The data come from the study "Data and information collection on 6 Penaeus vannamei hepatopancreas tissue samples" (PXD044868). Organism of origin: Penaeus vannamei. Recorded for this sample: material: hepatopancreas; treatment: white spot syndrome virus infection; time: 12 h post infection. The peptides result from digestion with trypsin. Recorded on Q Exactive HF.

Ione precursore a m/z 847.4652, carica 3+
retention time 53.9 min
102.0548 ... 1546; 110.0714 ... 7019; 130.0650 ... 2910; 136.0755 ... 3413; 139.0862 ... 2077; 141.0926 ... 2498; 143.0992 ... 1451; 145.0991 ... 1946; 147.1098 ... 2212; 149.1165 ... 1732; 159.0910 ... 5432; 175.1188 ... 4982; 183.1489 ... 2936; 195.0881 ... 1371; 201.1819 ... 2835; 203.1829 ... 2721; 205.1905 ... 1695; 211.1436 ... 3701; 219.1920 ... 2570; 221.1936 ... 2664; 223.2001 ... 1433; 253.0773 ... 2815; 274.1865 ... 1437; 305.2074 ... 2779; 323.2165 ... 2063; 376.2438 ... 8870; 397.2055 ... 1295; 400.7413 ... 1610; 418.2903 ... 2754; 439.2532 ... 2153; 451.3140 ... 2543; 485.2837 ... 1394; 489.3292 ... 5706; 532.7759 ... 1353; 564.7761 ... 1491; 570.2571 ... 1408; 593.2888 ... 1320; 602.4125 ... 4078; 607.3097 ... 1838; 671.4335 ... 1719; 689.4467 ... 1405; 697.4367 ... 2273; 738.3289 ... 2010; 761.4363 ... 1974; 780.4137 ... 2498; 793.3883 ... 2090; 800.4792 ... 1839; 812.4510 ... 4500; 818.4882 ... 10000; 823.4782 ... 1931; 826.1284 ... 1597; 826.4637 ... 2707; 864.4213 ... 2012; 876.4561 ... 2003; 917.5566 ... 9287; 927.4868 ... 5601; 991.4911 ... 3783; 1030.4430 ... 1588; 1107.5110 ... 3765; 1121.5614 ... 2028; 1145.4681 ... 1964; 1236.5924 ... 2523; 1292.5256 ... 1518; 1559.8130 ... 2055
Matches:
1) (+304.21)-AILSEVPLIDGHN(+0.98)DLVM(+15.99)NIR | probable
PTMs: an iTRAQ 8-plex tag on the N-terminus, deamidation on N13 and oxidation on M17 | Monoisotopic mass: 2539.3623 Da | Intensity explained: 50% | Protein match: Dipeptidase (C7M84_020850, A0A3R7P503) | Observed mass: 2539.374 Da
Matched peaks:
y1+	175.1188
y6+	761.4363
y7+	876.4561
y8+	991.4911
y9++	564.7761
y10++	593.2888
b1+	376.2438
b2+	489.3292
b3+	602.4125
b4+	689.4467
b5+	818.4882
b6+	917.5566
y4-CH4SO+	485.2837
y6-CH4SO+	697.4367
y8-CH4SO+	927.4868
y9-CH4SO++	532.7759
y10-CH4SO+	1121.5614
y11-CH4SO+	1236.5924
y14-CH4SO+	1559.8130
b4-H2O+	671.4335
b5-H2O+	800.4792
prec-CH4SO+++	826.1284
internal EVPL	439.2532
immonium E	102.0548
immonium H	110.0714
prec-CH4SO+++ isotope	826.4637